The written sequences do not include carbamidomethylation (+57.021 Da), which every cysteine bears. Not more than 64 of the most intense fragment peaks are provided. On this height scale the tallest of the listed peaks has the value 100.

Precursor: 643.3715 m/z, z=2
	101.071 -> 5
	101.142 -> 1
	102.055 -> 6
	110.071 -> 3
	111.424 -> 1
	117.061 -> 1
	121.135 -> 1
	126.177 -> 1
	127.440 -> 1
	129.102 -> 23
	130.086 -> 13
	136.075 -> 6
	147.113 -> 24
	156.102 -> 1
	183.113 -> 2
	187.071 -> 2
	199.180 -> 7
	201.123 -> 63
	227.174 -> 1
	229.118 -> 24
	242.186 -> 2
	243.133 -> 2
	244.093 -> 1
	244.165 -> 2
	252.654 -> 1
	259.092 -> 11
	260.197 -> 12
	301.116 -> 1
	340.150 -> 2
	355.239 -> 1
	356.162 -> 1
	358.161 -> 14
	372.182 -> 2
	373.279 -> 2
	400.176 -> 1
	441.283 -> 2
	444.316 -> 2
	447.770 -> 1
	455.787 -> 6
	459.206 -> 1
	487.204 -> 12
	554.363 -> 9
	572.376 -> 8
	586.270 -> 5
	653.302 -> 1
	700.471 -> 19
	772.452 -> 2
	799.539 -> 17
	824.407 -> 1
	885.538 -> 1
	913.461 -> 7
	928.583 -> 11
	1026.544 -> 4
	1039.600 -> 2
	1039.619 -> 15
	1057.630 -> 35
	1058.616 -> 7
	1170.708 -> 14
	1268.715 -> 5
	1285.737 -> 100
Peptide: DIEEVKQALLK 0.99
Modified residues: none
Calculated monoisotopic mass: 1284.7289 Da
Error: -0.4 ppm
Intensity explained: 89%
Protein: Nucleophosmin (NEMVEDRAFT_v1g241784, A7RZK8)
Residues: 313-323
Neutral mass: 1284.728 Da
Residues the ladder does not order: none
Annotation: 1285.737 [p] | 201.123 [a(2)] | 1057.630 [y(9)] | 147.113 [y(1)] | 229.118 [b(2)] | 129.102 [y(1)-H2O] | 700.471 [y(6)] | 799.539 [y(7)] | 1039.619 [y(9)-H2O] | 358.161 [b(3)] | 1170.708 [y(10)] | 130.086 [y(1)-NH3] | 487.204 [b(4)] | 260.197 [y(2)] | 928.583 [y(8)] | 259.092 [internal EE] | 572.376 [y(5)] | 199.180 [internal LL-CO] | 913.461 [b(8)] | 455.787 [y(8)-H2O++] | 102.055 [immonium E] | 101.071 [immonium Q] | 586.270 [b(5)] | 1026.544 [b(9)] | 441.283 [internal KQAL] | 444.316 [y(4)] | 373.279 [y(3)] | 242.186 [y(2)-H2O] | 243.133 [internal IE] | 340.150 [b(3)-H2O] | 824.407 [b(7)-H2O] | 227.174 [internal LL] | 459.206 [a(4)]

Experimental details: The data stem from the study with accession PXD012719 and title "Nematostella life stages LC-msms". The specimen is from Nematostella vectensis. For digestion, trypsin was used. Measured on Q Exactive. These are deconvoluted peaks, so an ion of higher charge, the precursor included, can appear at its 1+ m/z.